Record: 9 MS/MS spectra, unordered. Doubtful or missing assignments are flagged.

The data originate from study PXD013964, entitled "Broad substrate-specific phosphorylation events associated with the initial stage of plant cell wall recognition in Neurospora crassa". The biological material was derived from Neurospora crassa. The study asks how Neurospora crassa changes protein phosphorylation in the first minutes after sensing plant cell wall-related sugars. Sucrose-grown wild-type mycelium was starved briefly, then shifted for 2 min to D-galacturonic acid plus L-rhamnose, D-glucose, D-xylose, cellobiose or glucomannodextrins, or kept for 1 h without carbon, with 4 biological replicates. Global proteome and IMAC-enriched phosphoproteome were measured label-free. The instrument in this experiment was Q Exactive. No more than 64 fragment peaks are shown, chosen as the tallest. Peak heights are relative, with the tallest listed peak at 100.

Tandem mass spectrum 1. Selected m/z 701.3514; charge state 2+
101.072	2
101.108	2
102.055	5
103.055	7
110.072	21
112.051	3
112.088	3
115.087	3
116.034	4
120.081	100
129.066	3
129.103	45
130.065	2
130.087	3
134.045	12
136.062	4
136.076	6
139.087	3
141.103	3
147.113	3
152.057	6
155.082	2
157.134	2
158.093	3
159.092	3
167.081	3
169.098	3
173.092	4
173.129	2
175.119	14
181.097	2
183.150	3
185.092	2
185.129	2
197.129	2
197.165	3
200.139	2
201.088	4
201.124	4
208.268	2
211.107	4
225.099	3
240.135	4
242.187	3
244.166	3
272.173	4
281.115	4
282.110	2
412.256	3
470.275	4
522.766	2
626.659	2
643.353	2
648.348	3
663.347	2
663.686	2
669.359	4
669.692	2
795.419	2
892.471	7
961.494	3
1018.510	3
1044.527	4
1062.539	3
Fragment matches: y1 +R at 175.119, y5 at 648.348, y6 +F at 795.419, y7 +P at 892.471, b2 +KL at 242.187, y1-NH3 at 158.093, y8-H3PO4 at 961.494, y9-H3PO4 at 1062.539, b4-H3PO4 at 412.256, a1 at 101.108, immonium R-NH3 at 112.088, immonium F at 120.081, immonium W at 159.092
Call: KLTS[+79.9663]PFSWLSR
Chance of being right: 85%
Other possibilities: KLT[+79.9663]SPFSWLSR, 15%
Localization is not certain.
Mods: phosphorylation on S4 | Theoretical neutral mass: 1400.6854 Da | Error: +2.1 ppm | Explained intensity: 40%

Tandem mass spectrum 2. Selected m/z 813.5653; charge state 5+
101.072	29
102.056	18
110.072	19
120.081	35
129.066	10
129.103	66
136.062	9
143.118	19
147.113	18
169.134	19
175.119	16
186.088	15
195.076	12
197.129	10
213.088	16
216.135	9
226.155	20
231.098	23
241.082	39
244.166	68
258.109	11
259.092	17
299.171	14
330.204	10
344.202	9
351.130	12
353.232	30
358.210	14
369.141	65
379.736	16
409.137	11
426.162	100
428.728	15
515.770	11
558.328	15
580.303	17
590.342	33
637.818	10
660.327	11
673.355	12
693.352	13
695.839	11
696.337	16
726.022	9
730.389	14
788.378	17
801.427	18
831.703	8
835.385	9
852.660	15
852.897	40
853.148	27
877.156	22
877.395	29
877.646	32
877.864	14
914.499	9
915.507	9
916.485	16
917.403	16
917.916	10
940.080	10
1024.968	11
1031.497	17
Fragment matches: no ion series assigned
Call: no confident match

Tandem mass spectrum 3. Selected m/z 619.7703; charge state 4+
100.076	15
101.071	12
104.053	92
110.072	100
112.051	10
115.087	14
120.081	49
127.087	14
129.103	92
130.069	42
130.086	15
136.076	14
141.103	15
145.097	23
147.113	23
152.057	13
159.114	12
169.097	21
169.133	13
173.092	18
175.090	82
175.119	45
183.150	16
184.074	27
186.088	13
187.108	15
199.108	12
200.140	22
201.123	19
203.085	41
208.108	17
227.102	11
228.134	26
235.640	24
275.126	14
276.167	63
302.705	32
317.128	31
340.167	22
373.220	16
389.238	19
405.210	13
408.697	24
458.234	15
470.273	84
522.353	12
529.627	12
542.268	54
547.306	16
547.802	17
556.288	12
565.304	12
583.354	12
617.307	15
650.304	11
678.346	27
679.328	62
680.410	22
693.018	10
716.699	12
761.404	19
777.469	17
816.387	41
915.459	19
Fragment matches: y1 +R at 175.119, y2 +T at 276.167, y3 +E at 405.210, y4 +H at 542.268, y5 +H at 679.328, y5 2+ at 340.167, y6 +H at 816.387, y6 2+ at 408.697, y7 +V at 915.459, y7 2+ at 458.234, y9 2+ +TI at 565.304, y11 2+ +PE at 678.346, b2 +MA at 203.085, b3 +N at 317.128, y9-H2O 2+ at 556.288, a2 at 175.090, internal-AN at 186.088, internal-PE-CO at 199.108, internal-NI-CO at 200.140, internal-PE at 227.102, internal-NI at 228.134, internal-HH at 275.126, immonium M at 104.053, immonium H at 110.072
Call: MANIGRS[+79.9663]ET[+79.9663]PETIVHHHETR selected as M+1
Chance of being right: 85%
Other possibilities: MANIGRSET[+79.9663]PET[+79.9663]IVHHHETR selected as M+1, 10%
Localization is not certain.
Mods: phosphorylation on S7 and phosphorylation on T9 | Theoretical neutral mass: 2474.0563 Da | Explained intensity: 50%

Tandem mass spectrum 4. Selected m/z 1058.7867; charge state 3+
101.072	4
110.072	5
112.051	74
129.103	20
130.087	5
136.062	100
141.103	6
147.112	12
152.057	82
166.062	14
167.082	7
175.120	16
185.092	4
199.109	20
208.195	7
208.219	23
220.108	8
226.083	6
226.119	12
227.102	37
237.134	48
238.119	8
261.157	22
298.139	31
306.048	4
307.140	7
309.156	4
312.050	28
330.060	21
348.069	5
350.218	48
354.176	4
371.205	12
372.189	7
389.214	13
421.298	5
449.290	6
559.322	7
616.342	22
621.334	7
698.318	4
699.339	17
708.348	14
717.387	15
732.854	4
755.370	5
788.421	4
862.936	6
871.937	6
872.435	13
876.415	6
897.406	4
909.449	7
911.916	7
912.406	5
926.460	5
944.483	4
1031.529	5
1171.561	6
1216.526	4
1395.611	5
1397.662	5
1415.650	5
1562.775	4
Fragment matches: no ion series assigned
Call: no peptide assigned

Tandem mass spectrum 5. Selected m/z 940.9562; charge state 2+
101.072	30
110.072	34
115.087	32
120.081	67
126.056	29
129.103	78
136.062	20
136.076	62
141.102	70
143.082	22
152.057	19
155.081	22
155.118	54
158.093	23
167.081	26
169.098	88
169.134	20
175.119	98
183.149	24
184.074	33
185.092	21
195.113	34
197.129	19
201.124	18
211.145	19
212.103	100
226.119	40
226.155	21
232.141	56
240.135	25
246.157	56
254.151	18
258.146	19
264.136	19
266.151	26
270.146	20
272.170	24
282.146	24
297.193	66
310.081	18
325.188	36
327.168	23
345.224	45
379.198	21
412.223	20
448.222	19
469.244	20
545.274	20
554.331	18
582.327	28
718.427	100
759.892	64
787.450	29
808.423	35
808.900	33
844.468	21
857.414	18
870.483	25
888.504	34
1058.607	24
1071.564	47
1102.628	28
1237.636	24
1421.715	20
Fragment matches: no ion series assigned
Call: none found

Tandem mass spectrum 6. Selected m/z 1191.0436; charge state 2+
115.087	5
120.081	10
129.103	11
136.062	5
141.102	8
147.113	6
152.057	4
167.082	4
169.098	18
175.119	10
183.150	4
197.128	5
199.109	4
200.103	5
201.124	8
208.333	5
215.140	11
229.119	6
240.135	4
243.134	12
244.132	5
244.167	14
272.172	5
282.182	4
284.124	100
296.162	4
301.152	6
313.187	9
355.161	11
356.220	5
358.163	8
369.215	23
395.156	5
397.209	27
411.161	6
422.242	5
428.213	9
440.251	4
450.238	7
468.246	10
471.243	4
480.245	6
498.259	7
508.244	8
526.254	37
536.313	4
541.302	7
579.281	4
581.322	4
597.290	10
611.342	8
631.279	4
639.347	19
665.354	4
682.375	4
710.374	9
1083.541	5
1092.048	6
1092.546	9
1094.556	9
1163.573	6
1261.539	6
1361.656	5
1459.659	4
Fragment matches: no ion series assigned
Call: unidentified

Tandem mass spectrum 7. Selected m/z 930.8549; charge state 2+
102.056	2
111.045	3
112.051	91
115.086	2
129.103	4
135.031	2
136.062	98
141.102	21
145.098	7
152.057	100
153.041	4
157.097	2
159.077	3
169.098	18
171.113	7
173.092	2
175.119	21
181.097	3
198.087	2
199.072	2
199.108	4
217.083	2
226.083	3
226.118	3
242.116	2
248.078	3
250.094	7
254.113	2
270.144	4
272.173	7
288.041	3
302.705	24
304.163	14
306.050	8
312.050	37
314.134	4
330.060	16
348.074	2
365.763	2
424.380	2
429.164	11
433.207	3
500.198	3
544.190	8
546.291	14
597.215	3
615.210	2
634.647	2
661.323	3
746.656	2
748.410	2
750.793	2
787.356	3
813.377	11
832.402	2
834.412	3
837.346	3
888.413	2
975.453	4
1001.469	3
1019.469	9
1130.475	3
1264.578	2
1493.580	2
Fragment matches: y1 +R at 175.119, y2 +E at 304.163, y3 +E at 433.207, y4 +I at 546.291, y5 +D at 661.323, b2 +AP at 169.098, b3 +T at 270.144, b5 +DD at 500.198, y9-H3PO4 at 1019.469, y13-H3PO4 at 1493.580, b6-H2O at 597.215, a2 at 141.102, immonium E at 102.056
Call: APTDDDES[+79.9663]TTSDIEER
Chance of being right: 55%
Other possibilities: APTDDDEST[+79.9663]TSDIEER, 20%; APTDDDESTTS[+79.9663]DIEER, 15%; APTDDDESTT[+79.9663]SDIEER, 10%
Localization is not certain.

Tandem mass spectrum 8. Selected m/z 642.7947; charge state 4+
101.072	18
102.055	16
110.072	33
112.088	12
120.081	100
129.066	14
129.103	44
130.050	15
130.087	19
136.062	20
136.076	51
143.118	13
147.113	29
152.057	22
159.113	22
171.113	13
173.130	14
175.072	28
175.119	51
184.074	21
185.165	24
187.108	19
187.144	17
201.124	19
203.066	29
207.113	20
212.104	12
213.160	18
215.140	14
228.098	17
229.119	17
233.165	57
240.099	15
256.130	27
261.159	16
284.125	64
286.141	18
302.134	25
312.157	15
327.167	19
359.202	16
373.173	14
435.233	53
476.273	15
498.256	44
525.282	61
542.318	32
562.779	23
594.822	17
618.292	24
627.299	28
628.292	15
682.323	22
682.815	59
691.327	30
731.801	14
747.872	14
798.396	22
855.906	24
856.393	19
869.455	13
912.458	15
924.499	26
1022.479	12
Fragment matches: no ion series assigned
Call: unknown

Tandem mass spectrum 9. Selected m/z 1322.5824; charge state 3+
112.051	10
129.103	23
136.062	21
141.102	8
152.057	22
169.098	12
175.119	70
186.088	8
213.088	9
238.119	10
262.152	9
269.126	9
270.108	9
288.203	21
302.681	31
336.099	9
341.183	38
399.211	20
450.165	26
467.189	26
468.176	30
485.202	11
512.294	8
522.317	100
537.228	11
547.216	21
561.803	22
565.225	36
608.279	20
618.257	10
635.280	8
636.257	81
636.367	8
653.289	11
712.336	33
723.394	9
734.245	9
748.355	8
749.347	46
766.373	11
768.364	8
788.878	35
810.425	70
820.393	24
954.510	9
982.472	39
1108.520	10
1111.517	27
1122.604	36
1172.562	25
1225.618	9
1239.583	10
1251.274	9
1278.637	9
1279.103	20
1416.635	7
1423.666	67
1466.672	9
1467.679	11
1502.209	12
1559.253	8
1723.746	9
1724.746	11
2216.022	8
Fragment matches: no ion series assigned
Call: none found